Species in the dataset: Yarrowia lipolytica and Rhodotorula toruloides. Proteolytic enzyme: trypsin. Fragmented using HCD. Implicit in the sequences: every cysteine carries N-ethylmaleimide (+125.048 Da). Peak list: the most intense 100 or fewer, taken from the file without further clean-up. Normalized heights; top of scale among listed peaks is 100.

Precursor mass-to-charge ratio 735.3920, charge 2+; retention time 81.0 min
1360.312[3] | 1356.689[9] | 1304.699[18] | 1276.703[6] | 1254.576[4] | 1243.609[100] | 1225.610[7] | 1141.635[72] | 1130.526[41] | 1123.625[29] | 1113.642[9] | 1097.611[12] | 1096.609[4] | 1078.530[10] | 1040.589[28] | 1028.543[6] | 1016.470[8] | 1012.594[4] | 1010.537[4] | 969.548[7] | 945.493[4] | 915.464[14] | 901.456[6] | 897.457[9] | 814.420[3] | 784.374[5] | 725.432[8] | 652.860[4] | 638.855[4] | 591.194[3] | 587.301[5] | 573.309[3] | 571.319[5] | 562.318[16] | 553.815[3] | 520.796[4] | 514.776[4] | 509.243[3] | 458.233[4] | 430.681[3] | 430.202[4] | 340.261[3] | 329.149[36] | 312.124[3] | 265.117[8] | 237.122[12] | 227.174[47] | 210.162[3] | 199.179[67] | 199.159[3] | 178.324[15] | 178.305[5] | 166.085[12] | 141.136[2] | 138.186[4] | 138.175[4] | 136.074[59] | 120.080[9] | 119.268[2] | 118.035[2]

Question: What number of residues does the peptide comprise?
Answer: It has 12 residues.

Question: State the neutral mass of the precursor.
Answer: Result 1468.769 Da; calc: (m/z − 1.00728) × 2.

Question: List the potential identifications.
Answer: IIINDRPFATYF, 0.99

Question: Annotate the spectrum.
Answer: 166.085 is y(1), 329.149 is y(2), 430.202 is y(3), 901.456 is y(7), 1016.470 is y(8), 1130.526 is y(9), 1243.609 is y(10), 1356.689 is y(11), 227.174 is b(2), 340.261 is b(3), 725.432 is b(6), 969.548 is b(8), 1040.589 is b(9), 520.796 is b(9)²⁺, 1141.635 is b(10), 571.319 is b(10)²⁺, 1304.699 is b(11), 652.860 is b(11)²⁺, 1225.610 is y(10)-H2O, 1123.625 is b(10)-H2O, 562.318 is b(10)-H2O²⁺, 199.179 is a(2), 1012.594 is a(9), 1113.642 is a(10), 1276.703 is a(11), 237.122 is internal TY-CO, 265.117 is internal TY, 120.080 is immonium F, 136.074 is immonium Y

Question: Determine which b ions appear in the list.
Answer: b2, b3, b6, b8, b9, b10 and b11.